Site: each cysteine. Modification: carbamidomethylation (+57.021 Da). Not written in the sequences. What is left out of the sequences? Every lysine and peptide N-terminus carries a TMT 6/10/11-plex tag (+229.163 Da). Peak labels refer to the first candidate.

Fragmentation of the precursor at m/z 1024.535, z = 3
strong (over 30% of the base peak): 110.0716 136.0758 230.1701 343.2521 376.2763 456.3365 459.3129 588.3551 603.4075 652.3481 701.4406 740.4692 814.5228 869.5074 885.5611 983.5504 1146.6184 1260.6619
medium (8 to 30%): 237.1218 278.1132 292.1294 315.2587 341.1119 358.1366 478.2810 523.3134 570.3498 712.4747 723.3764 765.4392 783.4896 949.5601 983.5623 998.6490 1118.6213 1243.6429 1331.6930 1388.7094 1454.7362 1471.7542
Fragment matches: y1 +K 376.28; y2 +M[Oxidation] 523.31; y3 +E 652.35; y4 +I 765.44; y6 +AL 949.56; b1 +I 343.25; b2 +I 456.34; b3 +F 603.41; b4 +H 740.47; b5 +E 869.51; b6 +N 983.55; b7 +Y 1146.62; b8 +N 1260.66; b9 +A 1331.69; b10 +G 1388.71; y2-CH4SO 459.31; y3-CH4SO 588.36; y4-CH4SO 701.44; y5-CH4SO 814.52; y6-CH4SO 885.56; y7-CH4SO 998.65; b8-NH3 1243.64; b11-H2O 1471.75; a1 315.26; a4 712.47; a7 1118.62; internal NY 278.11; internal YQ 292.13; internal QND 358.14; imm. H 110.07; imm. Y 136.08; tag ion 230.17
Proposed sequence: IIFHENYNAGTYQNDIALIEM[Oxidation]K
Posterior probability: 99%
Chemical formula: C133[13C]8H217N31[15N]2O41S
Calculated monoisotopic mass: 3070.5840 Da
Explained intensity: 93%
Bonds covered: 15 of 21
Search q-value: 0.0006
From protein: Complement factor I (CFI, P05156)
Residues whose order the peaks leave open: T11-I16, A17-L18

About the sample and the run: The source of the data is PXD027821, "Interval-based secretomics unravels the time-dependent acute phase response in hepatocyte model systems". The sample was taken from Homo sapiens. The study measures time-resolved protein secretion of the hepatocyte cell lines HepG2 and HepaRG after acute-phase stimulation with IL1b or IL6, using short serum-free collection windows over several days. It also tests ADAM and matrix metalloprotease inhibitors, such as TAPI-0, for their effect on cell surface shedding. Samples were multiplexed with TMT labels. The sample was digested using trypsin. For these measurements the instrument was Q Exactive.